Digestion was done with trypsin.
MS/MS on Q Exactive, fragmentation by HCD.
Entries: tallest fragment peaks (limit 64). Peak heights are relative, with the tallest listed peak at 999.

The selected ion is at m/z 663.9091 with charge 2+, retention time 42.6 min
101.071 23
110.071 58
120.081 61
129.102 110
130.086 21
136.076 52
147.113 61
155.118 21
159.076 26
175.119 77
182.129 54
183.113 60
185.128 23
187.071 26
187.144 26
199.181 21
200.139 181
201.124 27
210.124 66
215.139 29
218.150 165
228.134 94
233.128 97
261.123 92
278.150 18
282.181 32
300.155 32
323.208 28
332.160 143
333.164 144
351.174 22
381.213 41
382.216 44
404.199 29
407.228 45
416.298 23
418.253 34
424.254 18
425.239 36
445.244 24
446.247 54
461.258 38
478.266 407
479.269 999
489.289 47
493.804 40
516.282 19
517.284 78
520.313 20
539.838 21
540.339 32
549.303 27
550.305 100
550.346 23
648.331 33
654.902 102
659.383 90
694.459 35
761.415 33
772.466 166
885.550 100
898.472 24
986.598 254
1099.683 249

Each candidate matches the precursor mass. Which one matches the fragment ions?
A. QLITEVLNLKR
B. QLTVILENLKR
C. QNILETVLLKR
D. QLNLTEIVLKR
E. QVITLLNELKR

QVITLLNELKR, listed as E. Matching b and y ions: 2 for A, 5 for B, 2 for C, 2 for D and 10 for E.

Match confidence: 99%
Peak annotations:
ion	m/z
a1	101.071
y1	175.119
a2	200.139
b2-H2O	210.124
b2	228.134
b3-H2O	323.208
y3	416.298
b4-H2O	424.254
b4-NH3	425.239
y8(2+)	493.804
y9(2+)	550.346
precursor-H2O(2+)	654.902
y5	659.383
y6	772.466
y7	885.550
y8	986.598
y9	1099.683